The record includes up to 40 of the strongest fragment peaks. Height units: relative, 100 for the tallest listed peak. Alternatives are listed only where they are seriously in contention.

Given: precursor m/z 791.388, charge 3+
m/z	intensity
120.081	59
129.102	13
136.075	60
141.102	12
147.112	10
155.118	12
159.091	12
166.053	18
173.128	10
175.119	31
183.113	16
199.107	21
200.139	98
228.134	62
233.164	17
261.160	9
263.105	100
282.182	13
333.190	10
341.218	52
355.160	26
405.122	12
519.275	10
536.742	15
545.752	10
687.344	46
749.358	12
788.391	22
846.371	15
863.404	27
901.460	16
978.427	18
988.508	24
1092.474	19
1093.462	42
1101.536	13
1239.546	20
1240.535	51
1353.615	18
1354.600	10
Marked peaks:
y1+ +K: 147.112
y2+ +W: 333.190
y5+ +PEQ: 687.344
y6+ +T: 788.391
y8+ +SL: 988.508
b7+: 863.404
y1-H2O+: 129.102
b7-NH3+: 846.371
b10-H2O++: 545.752
internal PEQ: 355.160
imm(Y): 136.075
imm(W): 159.091
First choice: (cam)-QSNNKYAASSYLSLTPEQWK
Conf.: 0.25
Other contenders: QSNNK(cam)YAASSYLSLTPEQWK (0.15)
Positional isomers that this scan does not fully resolve.
Observed mass: 2371.142 Da

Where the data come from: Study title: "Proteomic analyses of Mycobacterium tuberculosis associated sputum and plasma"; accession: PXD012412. The study covers Mycobacterium tuberculosis and Homo sapiens. Experimental condition: extract: FASP tryptic digest. Cleavage enzyme: trypsin. Spectra were recorded on Q Exactive using HCD fragmentation.